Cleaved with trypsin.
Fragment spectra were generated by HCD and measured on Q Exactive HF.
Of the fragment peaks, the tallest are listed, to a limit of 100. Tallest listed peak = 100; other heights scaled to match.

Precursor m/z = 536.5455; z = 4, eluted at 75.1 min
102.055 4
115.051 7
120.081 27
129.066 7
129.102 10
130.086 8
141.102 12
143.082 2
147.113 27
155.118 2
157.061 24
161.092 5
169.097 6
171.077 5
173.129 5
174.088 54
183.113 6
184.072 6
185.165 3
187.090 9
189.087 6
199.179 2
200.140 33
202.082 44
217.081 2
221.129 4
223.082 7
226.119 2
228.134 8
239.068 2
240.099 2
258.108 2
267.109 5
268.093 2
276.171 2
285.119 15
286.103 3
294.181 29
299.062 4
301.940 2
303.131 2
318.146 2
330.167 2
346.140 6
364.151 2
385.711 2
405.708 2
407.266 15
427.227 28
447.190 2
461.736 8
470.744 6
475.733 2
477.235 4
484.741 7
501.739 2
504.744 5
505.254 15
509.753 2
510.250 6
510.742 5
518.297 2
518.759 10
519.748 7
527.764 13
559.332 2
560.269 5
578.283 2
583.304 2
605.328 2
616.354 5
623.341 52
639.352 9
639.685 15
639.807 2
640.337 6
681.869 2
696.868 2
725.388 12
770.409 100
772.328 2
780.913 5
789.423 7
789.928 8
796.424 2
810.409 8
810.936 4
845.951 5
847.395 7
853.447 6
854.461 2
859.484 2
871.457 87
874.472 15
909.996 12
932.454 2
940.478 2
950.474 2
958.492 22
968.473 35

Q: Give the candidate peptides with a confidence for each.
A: NIPAGLQSMNQALQRRFAK (99%)

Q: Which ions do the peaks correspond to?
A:
| m/z | ion |
|---|---|
| 120.081 | immonium F |
| 129.102 | y1-H2O |
| 130.086 | y1-NH3 |
| 147.113 | y1 |
| 183.113 | y3++ |
| 200.140 | a2 |
| 228.134 | b2 |
| 559.332 | y9++ |
| 616.354 | y10++ |
| 639.352 | y17+++ |
| 639.685 | y17+++ iso1 |
| 681.869 | y11++ |
| 725.388 | y12++ |
| 780.913 | y13-NH3++ |
| 789.423 | y13++ |
| 789.928 | y13++ iso1 |
| 845.951 | y14++ |
| 874.472 | y15++ |
| 909.996 | y16++ |
Likely also present: NSTFSELFK (2+, m/z 536.77): b2 202.082, y2 294.181, b3 303.131, y3 407.266, y5 623.341, y6 770.409, y7 871.457, y8 958.492